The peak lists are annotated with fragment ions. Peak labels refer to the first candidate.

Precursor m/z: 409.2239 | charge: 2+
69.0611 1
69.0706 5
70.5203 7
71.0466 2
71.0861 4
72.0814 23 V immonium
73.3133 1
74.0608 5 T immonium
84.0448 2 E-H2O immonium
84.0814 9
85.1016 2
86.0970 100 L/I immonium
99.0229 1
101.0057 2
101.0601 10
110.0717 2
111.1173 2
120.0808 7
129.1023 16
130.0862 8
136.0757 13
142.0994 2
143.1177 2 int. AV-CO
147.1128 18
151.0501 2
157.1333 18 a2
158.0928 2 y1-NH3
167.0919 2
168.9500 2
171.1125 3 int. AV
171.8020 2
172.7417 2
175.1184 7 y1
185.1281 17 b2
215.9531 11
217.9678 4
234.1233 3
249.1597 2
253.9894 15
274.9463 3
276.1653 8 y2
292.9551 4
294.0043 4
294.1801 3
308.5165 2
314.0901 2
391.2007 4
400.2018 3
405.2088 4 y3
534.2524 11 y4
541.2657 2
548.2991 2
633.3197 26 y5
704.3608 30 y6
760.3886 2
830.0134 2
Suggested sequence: IAVEETR
P(correct): 0.90
Other contenders: LAVEETR - 0.10
I/L variants: identical fragment masses.
Formula: C34H60N10O13
Calculated mass: 816.4341 Da
Explained intensity: 57%
Observed mass: 816.433 Da

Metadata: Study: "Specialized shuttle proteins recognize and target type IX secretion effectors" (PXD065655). Material from Flavobacterium johnsoniae was analysed. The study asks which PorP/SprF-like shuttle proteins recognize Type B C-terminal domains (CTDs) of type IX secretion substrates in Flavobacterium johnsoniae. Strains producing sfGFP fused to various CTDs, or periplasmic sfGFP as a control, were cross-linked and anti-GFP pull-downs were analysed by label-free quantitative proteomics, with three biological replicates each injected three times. Experimental condition: strain: CJ1827 (streptomycin-resistant derivative of ATCC 17061); material: cell lysate; medium: Casitone Yeast Extract (CYE); extract: anti-GFP co-immunoprecipitation after DSSO cross-linking. The digest was prepared with trypsin. Measurements were performed with Q Exactive Plus as the instrument. Fragment peaks have been charge-reduced to 1+ wherever their charge could be determined.